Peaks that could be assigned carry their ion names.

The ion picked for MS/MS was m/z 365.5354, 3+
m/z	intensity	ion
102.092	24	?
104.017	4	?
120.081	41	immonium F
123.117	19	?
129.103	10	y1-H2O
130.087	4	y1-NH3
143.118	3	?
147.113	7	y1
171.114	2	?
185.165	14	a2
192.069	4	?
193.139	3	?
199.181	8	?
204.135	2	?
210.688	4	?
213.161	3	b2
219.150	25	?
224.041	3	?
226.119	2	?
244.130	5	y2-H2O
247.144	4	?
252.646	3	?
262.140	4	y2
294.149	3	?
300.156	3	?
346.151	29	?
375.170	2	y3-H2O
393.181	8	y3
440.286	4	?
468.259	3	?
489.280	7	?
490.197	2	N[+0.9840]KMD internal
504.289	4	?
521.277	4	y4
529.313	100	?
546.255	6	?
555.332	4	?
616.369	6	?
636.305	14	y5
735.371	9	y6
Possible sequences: {"IVFVN[+0.9840]KMDK": "firm, 98%"}
Monoisotopic mass: 1093.5842 Da; Intensity explained: 31%; Taxon: Bacillus subtilis; Neutral mass: 1093.584 Da; Residues the ladder does not order: I1-V2

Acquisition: Biological source: Bacillus subtilis subsp. subtilis str. 168. Proteolysis was carried out with trypsin. Instrument for these spectra: Q Exactive.